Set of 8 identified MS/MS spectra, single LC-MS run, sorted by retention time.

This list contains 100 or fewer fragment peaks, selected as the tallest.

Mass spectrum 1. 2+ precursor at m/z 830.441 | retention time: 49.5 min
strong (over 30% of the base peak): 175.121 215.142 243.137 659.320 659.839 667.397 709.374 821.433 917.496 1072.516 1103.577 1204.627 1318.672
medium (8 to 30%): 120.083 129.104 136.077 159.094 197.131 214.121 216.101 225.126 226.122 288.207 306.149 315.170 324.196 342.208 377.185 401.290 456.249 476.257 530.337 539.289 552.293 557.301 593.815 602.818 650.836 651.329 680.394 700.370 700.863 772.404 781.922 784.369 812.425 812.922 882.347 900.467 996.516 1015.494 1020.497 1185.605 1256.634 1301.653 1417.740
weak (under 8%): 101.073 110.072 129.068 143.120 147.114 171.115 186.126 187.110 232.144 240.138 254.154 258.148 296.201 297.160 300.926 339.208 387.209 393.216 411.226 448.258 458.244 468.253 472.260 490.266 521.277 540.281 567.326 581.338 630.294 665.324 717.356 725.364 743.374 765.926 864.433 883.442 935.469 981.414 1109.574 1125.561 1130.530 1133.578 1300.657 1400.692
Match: EIVNTWSYHELIR
Probability correct: 0.99
What each peak is:
m/z 917.496: y7
m/z 215.142: a2
m/z 243.137: b2
m/z 1103.577: y8
m/z 1318.672: y10
m/z 709.374: y11²⁺
m/z 1204.627: y9
m/z 667.397: y5
m/z 175.121: y1
m/z 659.839: y10²⁺
m/z 821.433: precursor-H2O²⁺
m/z 530.337: y4
m/z 214.121: int(VN)
m/z 900.467: y7-NH3
m/z 1417.740: y11
m/z 539.289: b5-H2O
m/z 602.818: y9²⁺
m/z 342.208: b3
m/z 216.101: int(NT)
m/z 700.863: y11-NH3²⁺
m/z 401.290: y3
m/z 315.170: int(VNT)
m/z 225.126: b2-H2O
m/z 552.293: y8²⁺
m/z 1301.653: y10-NH3
m/z 651.329: y10-NH3²⁺
m/z 557.301: b5
m/z 650.836: y10-H2O²⁺
m/z 324.196: b3-H2O
m/z 288.207: y2
m/z 700.370: y11-H2O²⁺
m/z 136.077: immonium Y
m/z 456.249: b4
m/z 593.815: y9-H2O²⁺
m/z 159.094: immonium W
m/z 186.126: int(VN-CO)
m/z 297.160: int(VNT-H2O)
m/z 1300.657: y10-H2O
m/z 630.294: b10²⁺
m/z 110.072: immonium H
Likely co-fragmented peptide: AVSFAIGDGALPSNEGR (2+, m/z 830.93): b2 171.115, y2 232.144, b3 258.148, b5 476.257, y6 659.320, y7 772.404, y10 1015.494, y11 1072.516, y12 1185.605, y13 1256.634

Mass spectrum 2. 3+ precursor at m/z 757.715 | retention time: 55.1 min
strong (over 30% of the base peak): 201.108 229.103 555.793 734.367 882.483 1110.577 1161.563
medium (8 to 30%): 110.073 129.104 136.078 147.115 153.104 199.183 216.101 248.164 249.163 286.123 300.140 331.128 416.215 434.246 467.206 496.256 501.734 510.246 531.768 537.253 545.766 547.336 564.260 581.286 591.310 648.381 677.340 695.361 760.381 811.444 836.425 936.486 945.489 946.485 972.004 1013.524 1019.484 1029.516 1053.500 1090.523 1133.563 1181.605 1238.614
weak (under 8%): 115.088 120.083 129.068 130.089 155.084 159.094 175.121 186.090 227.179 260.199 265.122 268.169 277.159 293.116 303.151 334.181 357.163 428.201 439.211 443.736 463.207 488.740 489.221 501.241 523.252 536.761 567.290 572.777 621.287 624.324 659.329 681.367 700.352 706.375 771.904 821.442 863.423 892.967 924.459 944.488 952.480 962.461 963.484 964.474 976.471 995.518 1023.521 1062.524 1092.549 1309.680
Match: ANSGHPGLPMGAAPMAYTLWTK
Probability correct: 0.99
What each peak is:
m/z 1110.577: y9
m/z 555.793: y9²⁺
m/z 882.483: y7
m/z 1161.563: b13
m/z 734.367: b8
m/z 201.108: int(PM-CO)
m/z 229.103: int(PM)
m/z 510.246: b11²⁺
m/z 1090.523: b12
m/z 545.766: b12²⁺
m/z 1013.524: y8
m/z 811.444: y6
m/z 537.253: b12-NH3²⁺
m/z 1019.484: b11
m/z 434.246: y3
m/z 136.078: immonium Y
m/z 300.140: int(APM)
m/z 147.115: y1
m/z 648.381: y5
m/z 467.206: b5
m/z 501.734: b11-NH3²⁺
m/z 248.164: y2
m/z 129.104: y1-H2O
m/z 677.340: int(PMAYTL)
m/z 591.310: y10²⁺
m/z 547.336: y4
m/z 416.215: b9²⁺
m/z 110.073: immonium H
m/z 581.286: b13²⁺
m/z 1133.563: a13
m/z 564.260: b6
m/z 760.381: y14-H2O²⁺
m/z 286.123: int(PMG)
m/z 962.461: b10
m/z 706.375: a8
m/z 159.094: immonium W
m/z 129.068: int(GA)
m/z 428.201: int(PMGAA)
m/z 130.089: y1-NH3
m/z 463.207: int(PMAY)
m/z 357.163: int(PMGA)
m/z 186.090: b2
m/z 1062.524: a12
m/z 501.241: b11-H2O²⁺
m/z 155.084: int(PG)
m/z 268.169: int(PGL)
m/z 439.211: a5
m/z 1309.680: y12
m/z 265.122: int(YT)
m/z 621.287: b7
m/z 536.761: b12-H2O²⁺
m/z 995.518: y8-H2O
Likely co-fragmented peptide: YIGASAMAAWQFAK (2+, m/z 757.89): b2 277.159, b3 334.181, y7 821.442, y8 952.480, y9 1023.521, y12 1238.614

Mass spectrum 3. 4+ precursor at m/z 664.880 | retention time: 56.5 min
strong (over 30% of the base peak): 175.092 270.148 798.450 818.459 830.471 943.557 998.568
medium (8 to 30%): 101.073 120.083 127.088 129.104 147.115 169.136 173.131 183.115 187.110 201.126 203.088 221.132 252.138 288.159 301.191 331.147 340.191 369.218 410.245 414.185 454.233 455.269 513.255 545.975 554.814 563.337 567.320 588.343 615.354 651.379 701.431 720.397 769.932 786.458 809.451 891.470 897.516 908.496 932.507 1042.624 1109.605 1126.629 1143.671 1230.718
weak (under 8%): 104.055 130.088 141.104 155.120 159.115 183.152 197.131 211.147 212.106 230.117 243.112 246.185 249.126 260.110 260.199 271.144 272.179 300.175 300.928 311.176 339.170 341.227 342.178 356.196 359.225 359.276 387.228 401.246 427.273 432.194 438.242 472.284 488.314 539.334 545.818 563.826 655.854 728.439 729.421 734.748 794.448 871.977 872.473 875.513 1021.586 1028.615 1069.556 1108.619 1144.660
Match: VGNALPLENIPVGTVIHNIEM[Oxidation]KPGK
Probability correct: 0.99
What each peak is:
m/z 818.459: y7
m/z 545.975: y15³⁺
m/z 454.233: int(PLEN)
m/z 720.397: y13²⁺
m/z 301.191: y3
m/z 908.496: b9
m/z 147.115: y1
m/z 455.269: b5
m/z 891.470: b9-NH3
m/z 567.320: int(PLENI)
m/z 769.932: y14²⁺
m/z 187.110: y2-NH3
m/z 129.104: a2
m/z 340.191: int(PLE)
m/z 809.451: y15-H2O²⁺
m/z 932.507: y8
m/z 342.178: b4
m/z 356.196: int(GNAL)
m/z 734.748: y20³⁺
m/z 130.088: y1-NH3
m/z 1069.556: y9
m/z 438.242: b5-NH3
m/z 427.273: a5
m/z 243.112: int(GNA)
m/z 271.144: b3
m/z 104.055: immonium M
m/z 1021.586: b10
m/z 794.448: b8
Likely co-fragmented peptide: VSTVLELNDLVK (2+, m/z 665.39): y2 246.185, b3 288.159, b4 387.228, y5 588.343, y6 701.431, y7 830.471, y8 943.557, y9 1042.624, y10 1143.671, y11 1230.718

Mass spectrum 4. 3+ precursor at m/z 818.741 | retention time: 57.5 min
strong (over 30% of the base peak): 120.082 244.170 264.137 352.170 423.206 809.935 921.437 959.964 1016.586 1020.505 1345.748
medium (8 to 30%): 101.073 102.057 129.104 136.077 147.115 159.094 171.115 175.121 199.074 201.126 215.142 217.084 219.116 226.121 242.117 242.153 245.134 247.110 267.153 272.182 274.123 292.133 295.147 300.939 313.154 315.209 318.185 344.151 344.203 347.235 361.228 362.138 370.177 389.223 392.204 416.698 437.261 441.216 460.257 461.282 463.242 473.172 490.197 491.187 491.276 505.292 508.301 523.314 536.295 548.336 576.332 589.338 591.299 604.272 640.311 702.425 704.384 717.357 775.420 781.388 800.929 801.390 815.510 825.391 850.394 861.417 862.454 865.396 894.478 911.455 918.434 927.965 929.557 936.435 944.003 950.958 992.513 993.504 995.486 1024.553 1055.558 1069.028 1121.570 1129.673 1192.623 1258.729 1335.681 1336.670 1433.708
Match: LGFFAPTAGQEASQLASHFAM[Oxidation]EK
Probability correct: 0.90
What each peak is:
m/z 959.964: y18²⁺
m/z 120.082: immonium F
m/z 318.185: b3
m/z 927.965: y18-CH4SO²⁺
m/z 995.486: y19²⁺
m/z 862.454: b9
m/z 147.115: y1
m/z 508.301: a5
m/z 129.104: y1-H2O
m/z 918.434: y8-H2O
m/z 936.435: y8
m/z 950.958: y18-H2O²⁺
m/z 171.115: b2
m/z 101.073: immonium Q
m/z 825.391: y15²⁺
m/z 102.057: immonium E
m/z 865.396: y7
m/z 1069.028: y20²⁺
m/z 536.295: b5
Likely co-fragmented peptide: RGQFMTEAVPSGAGAMSAIMGLDR (3+, m/z 818.40): y1 175.121, y4 460.257, y5 591.299, y6 704.384, y7 775.420, b7 850.394, b8 921.437, y9 993.504, b9 1020.505, y15 1433.708

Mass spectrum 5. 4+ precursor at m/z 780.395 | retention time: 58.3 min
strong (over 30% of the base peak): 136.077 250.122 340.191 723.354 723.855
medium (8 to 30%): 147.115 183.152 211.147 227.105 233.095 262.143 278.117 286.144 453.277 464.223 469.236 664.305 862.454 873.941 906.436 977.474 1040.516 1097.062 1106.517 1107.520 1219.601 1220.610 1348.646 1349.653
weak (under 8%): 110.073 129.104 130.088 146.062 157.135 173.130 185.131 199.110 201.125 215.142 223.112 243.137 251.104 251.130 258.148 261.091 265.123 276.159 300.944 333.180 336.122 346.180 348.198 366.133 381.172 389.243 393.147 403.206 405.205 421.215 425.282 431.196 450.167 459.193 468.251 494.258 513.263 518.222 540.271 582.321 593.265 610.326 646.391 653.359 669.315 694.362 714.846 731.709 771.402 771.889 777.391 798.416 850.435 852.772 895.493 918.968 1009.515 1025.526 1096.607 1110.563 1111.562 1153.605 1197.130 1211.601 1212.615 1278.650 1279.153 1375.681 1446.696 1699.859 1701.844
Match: NYDGLYSIIGWHPTEAYLYTDKIEEK
Probability correct: 0.99
What each peak is:
m/z 136.077: immonium Y
m/z 250.122: a2
m/z 278.117: b2
m/z 1040.516: y17²⁺
m/z 1097.062: y18²⁺
m/z 147.115: y1
m/z 286.144: int(DGL)
m/z 862.454: y7
m/z 1197.130: y20²⁺
m/z 850.435: y14²⁺
m/z 258.148: y2-H2O
m/z 1025.526: y8
m/z 129.104: y1-H2O
m/z 1279.153: y21²⁺ 13C
m/z 918.968: y15²⁺
m/z 1699.859: y14
m/z 276.159: y2
m/z 261.091: b2-NH3
m/z 381.172: int(GWH)
m/z 130.088: y1-NH3
m/z 1278.650: y21²⁺
m/z 852.772: y21³⁺
m/z 110.073: immonium H
m/z 1153.605: y19²⁺
m/z 798.416: y20³⁺
m/z 393.147: b3
m/z 646.391: y5
m/z 421.215: int(GLYS)
m/z 450.167: b4
m/z 513.263: y8²⁺
m/z 336.122: int(YDG)
m/z 494.258: int(IGWH)
m/z 348.198: int(AYL)
m/z 731.709: y18³⁺
m/z 405.205: y3
Likely co-fragmented peptide: IPEIEAEIAEMADK (2+, m/z 779.90): b2 211.147, y2 262.143, y3 333.180, b3 340.191, b4 453.277, y4 464.223, b5 582.321, y5 593.265, b6 653.359, y6 664.305, y7 777.391, b8 895.493, y8 906.436, y9 977.474, y10 1106.517, y11 1219.601, y12 1348.646

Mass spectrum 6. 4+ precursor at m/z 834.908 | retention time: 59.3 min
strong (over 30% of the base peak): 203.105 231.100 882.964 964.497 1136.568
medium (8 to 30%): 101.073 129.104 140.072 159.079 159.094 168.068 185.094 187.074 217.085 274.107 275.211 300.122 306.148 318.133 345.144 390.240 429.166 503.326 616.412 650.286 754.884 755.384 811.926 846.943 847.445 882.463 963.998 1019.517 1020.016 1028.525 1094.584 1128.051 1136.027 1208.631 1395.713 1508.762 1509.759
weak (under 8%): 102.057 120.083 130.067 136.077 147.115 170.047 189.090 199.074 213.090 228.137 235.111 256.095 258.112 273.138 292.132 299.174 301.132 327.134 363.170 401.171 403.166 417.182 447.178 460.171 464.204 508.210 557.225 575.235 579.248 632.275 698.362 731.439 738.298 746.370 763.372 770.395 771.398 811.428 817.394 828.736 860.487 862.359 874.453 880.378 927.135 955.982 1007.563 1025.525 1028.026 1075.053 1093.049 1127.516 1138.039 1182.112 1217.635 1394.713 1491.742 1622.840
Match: DASADVADSAADVVDVATDKGEEIKDTVTETAK
Probability correct: 0.90
What each peak is:
m/z 882.964: y16²⁺
m/z 345.144: b4
m/z 1208.631: y23-H2O²⁺
m/z 274.107: b3
m/z 159.079: a2
m/z 129.104: y1-H2O
m/z 187.074: b2
m/z 327.134: b4-H2O
m/z 147.115: y1
m/z 256.095: b3-H2O
m/z 102.057: immonium E
m/z 1075.053: y20²⁺
m/z 460.171: b5
m/z 1182.112: y22²⁺
m/z 1025.525: y19²⁺
m/z 874.453: y16-NH3²⁺
m/z 1217.635: y23²⁺

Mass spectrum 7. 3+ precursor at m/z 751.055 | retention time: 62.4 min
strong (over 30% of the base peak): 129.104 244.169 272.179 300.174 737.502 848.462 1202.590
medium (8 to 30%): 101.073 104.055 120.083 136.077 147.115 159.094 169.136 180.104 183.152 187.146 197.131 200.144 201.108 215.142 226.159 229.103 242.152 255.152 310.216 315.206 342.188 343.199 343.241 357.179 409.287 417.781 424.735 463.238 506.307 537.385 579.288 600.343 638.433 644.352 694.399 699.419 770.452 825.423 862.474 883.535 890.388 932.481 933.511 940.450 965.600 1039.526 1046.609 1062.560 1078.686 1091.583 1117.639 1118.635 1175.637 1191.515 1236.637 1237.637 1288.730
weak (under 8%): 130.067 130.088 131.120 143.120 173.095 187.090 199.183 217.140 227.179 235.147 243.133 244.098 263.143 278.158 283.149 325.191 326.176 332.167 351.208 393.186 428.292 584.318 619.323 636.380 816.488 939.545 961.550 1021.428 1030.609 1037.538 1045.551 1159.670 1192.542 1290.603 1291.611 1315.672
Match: FHYGAAQDMLGVIPDLTAFGK
Probability correct: 0.90
What each peak is:
m/z 848.462: y8
m/z 129.104: y1-H2O
m/z 147.115: y1
m/z 120.083: immonium F
m/z 136.077: immonium Y
m/z 424.735: y8²⁺
m/z 104.055: immonium M
m/z 890.388: b8
m/z 1118.635: y11 13C
m/z 101.073: immonium Q
m/z 1117.639: y11
m/z 961.550: y9
m/z 1021.428: b9
m/z 636.380: y6
m/z 1291.611: b12 13C
m/z 1290.603: b12
m/z 130.088: y1-NH3
m/z 351.208: y3

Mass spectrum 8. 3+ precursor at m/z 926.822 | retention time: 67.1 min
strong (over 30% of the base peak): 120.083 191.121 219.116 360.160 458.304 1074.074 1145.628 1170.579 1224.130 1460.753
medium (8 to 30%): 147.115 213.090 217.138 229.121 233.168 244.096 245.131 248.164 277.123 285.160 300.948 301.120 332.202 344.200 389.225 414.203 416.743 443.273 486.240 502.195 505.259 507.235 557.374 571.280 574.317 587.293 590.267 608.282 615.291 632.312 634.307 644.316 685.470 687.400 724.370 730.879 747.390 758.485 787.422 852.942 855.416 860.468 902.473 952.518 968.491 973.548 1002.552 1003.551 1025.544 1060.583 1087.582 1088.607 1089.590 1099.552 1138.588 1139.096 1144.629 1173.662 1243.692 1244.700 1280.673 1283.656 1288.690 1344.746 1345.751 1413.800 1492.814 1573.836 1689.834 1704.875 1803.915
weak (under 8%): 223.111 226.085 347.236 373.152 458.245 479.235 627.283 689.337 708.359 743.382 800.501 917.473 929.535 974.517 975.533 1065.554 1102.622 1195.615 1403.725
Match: AFIGNEPFVVMLGDDIMEDKVPLTK
Probability correct: 0.99
What each peak is:
m/z 219.116: b2
m/z 458.304: y4
m/z 1074.074: y19²⁺
m/z 120.083: immonium F
m/z 191.121: a2
m/z 1224.130: y22²⁺
m/z 1460.753: y13
m/z 344.200: int(PFV)
m/z 245.131: int(PF)
m/z 574.317: int(PFVVM)
m/z 632.312: b6
m/z 414.203: int(IGNE)
m/z 486.240: b5-NH3
m/z 443.273: int(PFVV)
m/z 1573.836: y14
m/z 1704.875: y15
m/z 902.473: y16²⁺
m/z 248.164: y2
m/z 244.096: int(NE)
m/z 1139.096: y20²⁺ 13C
m/z 1288.690: y11
m/z 852.942: y15²⁺
m/z 1173.662: y10
m/z 730.879: y13²⁺
m/z 787.422: y14²⁺
m/z 1060.583: y9
m/z 332.202: b3
m/z 1025.544: y18²⁺
m/z 217.138: int(PF-CO)
m/z 285.160: int(IGN)
m/z 301.120: int(GNE)
m/z 557.374: y5
m/z 229.121: int(DI)
m/z 615.291: b6-NH3
m/z 147.115: y1
m/z 685.470: y6
m/z 1280.673: y23²⁺
m/z 687.400: int(PFVVML)
m/z 389.225: b4
m/z 1138.588: y20²⁺
m/z 1403.725: y12
m/z 226.085: int(NE-H2O)
m/z 1195.615: y21²⁺
m/z 800.501: y7
m/z 929.535: y8
m/z 1065.554: y19-NH3²⁺
Likely co-fragmented peptide: DPFFTVGNLIIEGC[Carbamidomethyl]LR (2+, m/z 925.99): b2 213.090, b3 360.160, y4 505.259, b5 608.282, y5 634.307, y6 747.390, y10 1144.629, y11 1243.692, y12 1344.746

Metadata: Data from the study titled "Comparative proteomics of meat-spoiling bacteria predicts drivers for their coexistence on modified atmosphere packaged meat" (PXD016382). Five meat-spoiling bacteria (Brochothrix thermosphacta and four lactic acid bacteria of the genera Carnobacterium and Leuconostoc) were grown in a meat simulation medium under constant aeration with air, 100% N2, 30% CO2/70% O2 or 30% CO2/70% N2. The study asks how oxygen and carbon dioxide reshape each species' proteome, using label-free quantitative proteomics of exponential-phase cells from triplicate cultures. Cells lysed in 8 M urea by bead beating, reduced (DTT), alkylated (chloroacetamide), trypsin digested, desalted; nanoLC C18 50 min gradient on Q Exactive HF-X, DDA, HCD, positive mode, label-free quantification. Digestion was done with trypsin. Instrument and fragmentation method: Q Exactive HF-X, HCD.